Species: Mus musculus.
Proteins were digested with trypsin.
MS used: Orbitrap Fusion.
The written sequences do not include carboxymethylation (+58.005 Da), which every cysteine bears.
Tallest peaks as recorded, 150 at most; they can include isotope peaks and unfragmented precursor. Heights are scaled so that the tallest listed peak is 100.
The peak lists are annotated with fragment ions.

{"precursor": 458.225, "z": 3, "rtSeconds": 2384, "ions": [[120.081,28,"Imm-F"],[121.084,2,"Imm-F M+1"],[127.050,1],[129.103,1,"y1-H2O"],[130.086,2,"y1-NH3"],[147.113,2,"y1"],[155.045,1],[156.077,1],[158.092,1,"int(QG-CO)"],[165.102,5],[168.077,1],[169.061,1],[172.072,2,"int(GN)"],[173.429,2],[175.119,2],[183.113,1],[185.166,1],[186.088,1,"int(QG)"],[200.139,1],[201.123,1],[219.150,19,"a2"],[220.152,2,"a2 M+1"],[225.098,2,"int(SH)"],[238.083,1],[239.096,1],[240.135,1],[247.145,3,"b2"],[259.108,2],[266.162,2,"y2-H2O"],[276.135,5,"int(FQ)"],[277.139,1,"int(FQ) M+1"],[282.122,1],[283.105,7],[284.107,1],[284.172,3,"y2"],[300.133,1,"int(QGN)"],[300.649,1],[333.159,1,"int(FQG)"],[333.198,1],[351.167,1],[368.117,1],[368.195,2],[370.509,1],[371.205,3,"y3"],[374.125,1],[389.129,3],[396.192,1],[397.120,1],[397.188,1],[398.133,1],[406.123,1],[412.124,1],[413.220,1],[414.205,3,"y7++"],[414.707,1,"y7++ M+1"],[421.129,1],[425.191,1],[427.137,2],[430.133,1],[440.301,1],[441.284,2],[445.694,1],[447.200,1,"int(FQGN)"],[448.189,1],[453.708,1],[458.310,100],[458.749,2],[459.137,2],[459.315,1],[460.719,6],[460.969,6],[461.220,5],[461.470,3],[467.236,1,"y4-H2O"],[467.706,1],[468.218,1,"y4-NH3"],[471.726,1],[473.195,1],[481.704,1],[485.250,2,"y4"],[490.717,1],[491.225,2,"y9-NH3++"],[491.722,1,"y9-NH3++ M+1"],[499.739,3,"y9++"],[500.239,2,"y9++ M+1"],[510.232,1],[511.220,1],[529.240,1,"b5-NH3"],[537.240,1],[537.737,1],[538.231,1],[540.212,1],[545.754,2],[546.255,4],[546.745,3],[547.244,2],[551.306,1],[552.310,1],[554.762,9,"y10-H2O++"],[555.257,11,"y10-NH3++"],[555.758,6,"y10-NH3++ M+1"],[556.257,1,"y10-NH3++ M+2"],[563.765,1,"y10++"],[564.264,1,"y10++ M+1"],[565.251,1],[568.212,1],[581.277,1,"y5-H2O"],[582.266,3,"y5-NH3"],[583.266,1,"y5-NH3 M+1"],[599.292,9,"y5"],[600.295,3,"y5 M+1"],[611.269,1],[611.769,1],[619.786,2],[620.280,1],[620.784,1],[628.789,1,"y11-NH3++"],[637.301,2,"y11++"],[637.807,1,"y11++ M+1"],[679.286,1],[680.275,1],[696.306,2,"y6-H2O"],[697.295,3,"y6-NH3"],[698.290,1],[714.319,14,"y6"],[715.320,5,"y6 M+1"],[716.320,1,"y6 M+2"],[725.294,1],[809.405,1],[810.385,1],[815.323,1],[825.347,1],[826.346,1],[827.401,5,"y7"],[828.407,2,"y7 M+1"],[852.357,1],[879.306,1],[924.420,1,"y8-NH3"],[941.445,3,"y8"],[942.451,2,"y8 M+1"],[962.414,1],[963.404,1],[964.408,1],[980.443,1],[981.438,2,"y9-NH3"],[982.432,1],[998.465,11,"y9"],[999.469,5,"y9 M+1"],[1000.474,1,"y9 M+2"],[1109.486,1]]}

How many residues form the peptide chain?
12 residues long.

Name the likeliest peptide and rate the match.
1) VFQGNLDNNSHK: 99%

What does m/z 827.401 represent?
m/z 827.401: y7, the last 7 residues (LDNNSHK), charge 1+.

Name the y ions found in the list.
y1, y2, y3, y4, y5, y6, y7, y8, y9, y10 and y11.

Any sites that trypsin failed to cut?
No missed sites.